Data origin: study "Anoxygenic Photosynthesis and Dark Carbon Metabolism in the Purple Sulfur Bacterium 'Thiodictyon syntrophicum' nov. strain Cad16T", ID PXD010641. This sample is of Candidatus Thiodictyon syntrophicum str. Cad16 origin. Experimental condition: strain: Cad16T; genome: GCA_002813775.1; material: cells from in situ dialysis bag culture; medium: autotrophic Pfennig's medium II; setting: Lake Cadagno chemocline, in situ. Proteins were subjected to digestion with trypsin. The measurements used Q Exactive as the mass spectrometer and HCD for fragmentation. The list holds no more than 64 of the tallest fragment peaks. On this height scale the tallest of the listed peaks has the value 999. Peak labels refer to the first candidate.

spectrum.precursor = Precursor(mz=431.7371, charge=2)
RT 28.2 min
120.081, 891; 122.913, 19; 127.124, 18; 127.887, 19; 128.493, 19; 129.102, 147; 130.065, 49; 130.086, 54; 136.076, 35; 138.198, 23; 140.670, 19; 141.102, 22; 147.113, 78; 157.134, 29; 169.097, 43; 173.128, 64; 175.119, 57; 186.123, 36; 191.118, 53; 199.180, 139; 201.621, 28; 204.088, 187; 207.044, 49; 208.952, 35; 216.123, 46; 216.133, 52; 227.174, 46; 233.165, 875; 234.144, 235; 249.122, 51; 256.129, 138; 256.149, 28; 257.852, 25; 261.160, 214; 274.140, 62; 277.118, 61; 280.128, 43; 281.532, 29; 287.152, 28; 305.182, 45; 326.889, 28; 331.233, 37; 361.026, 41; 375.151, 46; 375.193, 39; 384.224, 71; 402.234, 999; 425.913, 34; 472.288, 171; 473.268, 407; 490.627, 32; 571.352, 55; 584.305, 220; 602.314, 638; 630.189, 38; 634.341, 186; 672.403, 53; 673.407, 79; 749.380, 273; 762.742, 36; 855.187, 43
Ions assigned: 120.081 imm F; 129.102 y1-18; 130.086 y1-17; 141.102 int(AP-28); 147.113 y1; 169.097 int(AP); 201.621 y4^2+; 216.133 y2-18; 233.165 a2; 234.144 y2; 249.122 int(FE-28); 256.129 int(PAS); 261.160 b2; 277.118 int(FE); 305.182 y3; 375.193 y7^2+; 384.224 y4-18; 402.234 y4; 473.268 y5; 584.305 y6-18; 602.314 y6; 749.380 y7
Suggested sequence: LFEAPASK
ID confidence: 99%
Molecular formula: C40H63N9O12 | Theoretical neutral mass: 861.4596 Da | Precursor mass error: +0.0 ppm | Share of listed intensity explained: 73% | Backbone bonds with an ion: 7 of 7 | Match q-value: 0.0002 | From protein: Aquaporin Z (THSYN_24310, A0A2K8UE97) | Observed mass: 861.460 Da